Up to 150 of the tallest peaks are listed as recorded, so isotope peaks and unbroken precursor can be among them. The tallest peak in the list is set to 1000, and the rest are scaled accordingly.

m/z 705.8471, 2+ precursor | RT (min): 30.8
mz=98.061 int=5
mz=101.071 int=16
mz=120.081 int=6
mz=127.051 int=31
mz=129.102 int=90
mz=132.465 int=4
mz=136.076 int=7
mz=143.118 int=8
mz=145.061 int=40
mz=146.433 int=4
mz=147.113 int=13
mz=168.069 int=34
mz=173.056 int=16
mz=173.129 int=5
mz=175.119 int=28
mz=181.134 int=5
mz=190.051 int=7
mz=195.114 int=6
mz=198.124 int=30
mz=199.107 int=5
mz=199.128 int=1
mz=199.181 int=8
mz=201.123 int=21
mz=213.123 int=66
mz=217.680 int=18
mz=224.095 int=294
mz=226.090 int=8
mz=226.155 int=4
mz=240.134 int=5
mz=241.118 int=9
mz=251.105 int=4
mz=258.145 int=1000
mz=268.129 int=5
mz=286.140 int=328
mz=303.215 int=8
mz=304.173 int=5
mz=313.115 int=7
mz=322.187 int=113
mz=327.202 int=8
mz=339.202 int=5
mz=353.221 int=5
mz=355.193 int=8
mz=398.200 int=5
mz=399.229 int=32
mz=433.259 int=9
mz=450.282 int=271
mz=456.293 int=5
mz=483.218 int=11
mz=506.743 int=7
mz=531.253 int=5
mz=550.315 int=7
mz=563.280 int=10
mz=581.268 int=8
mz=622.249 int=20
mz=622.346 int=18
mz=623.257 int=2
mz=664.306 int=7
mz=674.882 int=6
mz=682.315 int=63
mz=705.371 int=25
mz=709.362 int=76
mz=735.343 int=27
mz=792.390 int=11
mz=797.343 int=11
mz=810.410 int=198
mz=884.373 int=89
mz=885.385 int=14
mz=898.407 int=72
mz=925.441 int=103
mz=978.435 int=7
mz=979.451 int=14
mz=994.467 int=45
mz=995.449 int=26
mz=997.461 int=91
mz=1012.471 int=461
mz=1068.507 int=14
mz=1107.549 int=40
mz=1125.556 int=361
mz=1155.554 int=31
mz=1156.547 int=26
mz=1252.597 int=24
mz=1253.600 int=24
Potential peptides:
#1 [Carbamidomethyl]-DIISDTSGDFRK (80%)
#2 D[Carbamidomethyl]IISDTSGDFRK (5%)
The doubt is over which residue is modified.
Organism: Mus musculus
Precursor neutral mass: 1409.680 Da
Assigned peaks under the best match: 258.15 (a2) | 1012.47 (y9) | 1125.56 (y10) | 286.14 (b2) | 450.28 (y3) | 810.41 (y7) | 925.44 (y8) | 129.10 (y1-18) | 709.36 (y6) | 994.47 (y9-18) | 145.06 (a1) | 1107.55 (y10-18) | 995.45 (y9-17) | 201.12 (int IS) | 173.06 (b1) | 147.11 (y1) | 563.28 (y10(2+)) | 433.26 (y3-17) | 303.22 (y2) | 506.74 (y9(2+)) | 120.08 (imm(F)) | 268.13 (b2-18) | 173.13 (int IS-28)

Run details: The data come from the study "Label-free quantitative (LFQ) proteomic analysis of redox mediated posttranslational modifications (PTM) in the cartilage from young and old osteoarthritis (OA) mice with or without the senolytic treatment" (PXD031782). organism=Mus musculus. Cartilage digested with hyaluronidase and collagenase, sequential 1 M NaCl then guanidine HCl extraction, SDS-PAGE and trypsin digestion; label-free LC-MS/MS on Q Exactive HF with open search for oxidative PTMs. Sample details: strain: C57BL/6; material: knee joint cartilage; health: osteoarthritis (anterior cruciate ligament transection). The digest was prepared with trypsin. Spectra from Q Exactive HF.